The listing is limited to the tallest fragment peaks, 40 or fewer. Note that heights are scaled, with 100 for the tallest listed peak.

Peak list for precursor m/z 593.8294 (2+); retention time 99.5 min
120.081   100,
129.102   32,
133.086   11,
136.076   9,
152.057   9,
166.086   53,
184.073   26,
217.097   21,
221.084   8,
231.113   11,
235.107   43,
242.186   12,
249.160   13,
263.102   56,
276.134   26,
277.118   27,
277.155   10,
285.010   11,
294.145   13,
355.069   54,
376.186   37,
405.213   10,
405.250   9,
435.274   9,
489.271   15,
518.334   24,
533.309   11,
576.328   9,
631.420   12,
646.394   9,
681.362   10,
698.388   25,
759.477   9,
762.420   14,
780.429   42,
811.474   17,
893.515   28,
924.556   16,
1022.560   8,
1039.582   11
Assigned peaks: 166.086 y1 | 294.145 y2 | 698.388 y5 | 811.474 y6 | 924.556 y7 | 1039.582 y8 | 263.102 b2 | 376.186 b3 | 489.271 b4 | 780.429 b6 | 893.515 b7 | 276.134 y2-H2O | 277.118 y2-NH3 | 681.362 y5-NH3 | 1022.560 y8-NH3 | 762.420 b6-H2O | 235.107 a2 | 242.186 LK internal | 249.160 YI-CO internal | 277.155 YI internal | 405.213 YIQ internal | 405.250 LKY internal | 518.334 LLKY internal | 533.309 KYIQ internal | 120.081 immonium F | 136.076 immonium Y
Interpretation: FDLLKYIQF, confident
Modified residues: none; Molecular formula: C60H87N11O14; Calculated monoisotopic mass: 1185.6434 Da; Intensity explained: 73%; Bonds covered: 7 of 8; Precursor neutral mass: 1185.644 Da

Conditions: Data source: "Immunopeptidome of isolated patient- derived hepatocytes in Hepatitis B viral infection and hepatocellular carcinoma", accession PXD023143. The sample comes from Homo sapiens. Recorded for this sample: extract: HLA-I bound peptides (immunoprecipitation). No protease was added before measurement. Acquisition: HCD on Orbitrap Fusion Lumos.